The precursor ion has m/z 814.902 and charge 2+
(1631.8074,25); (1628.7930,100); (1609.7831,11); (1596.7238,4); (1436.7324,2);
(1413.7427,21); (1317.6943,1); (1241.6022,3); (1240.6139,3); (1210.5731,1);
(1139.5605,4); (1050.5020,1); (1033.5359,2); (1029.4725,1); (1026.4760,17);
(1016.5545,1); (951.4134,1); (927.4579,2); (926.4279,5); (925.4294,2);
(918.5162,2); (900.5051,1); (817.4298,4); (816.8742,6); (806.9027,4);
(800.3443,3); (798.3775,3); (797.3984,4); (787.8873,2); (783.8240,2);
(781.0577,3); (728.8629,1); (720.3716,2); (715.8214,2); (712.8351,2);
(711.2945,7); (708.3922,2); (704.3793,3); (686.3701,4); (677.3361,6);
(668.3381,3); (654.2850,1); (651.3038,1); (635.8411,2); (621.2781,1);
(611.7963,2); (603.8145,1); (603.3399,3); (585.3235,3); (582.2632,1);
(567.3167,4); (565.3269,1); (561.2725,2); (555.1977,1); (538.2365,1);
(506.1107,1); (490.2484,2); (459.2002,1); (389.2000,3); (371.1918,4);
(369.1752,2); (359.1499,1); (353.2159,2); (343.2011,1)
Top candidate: SSTLTLTK(hib)DEYER
Confidence: 0.90
Monoisotopic mass: 1627.7941 Da | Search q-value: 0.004 | Neutral mass: 1627.789 Da | Peptide ends: one end was not made by the enzyme | Order not shown by the fragments: S1-T3, E10-R13
Assignments:
711.2945: y_5+
925.4294: y_6+
1026.4760: y_7+
1139.5605: y_8+
1240.6139: y_9+
677.3361: y_10++
389.2000: b_4+
490.2484: b_5+
603.3399: b_6+
704.3793: b_7+
918.5162: b_8+
1033.5359: b_9+
561.2725: y_8-H2O++
611.7963: y_9-H2O++
668.3381: y_10-H2O++
1436.7324: y_11-H2O+
371.1918: b_4-H2O+
585.3235: b_6-H2O+
686.3701: b_7-H2O+
900.5051: b_8-H2O+
1628.7930: parent+

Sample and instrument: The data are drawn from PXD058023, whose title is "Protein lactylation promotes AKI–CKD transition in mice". The sample derives from Mus musculus. Conditions of this sample: material: kidney. Cleavage enzyme: trypsin. Acquisition was done on timsTOF Pro. The peak lists were processed by MaxQuant, which moves fragments of known charge to their 1+ m/z.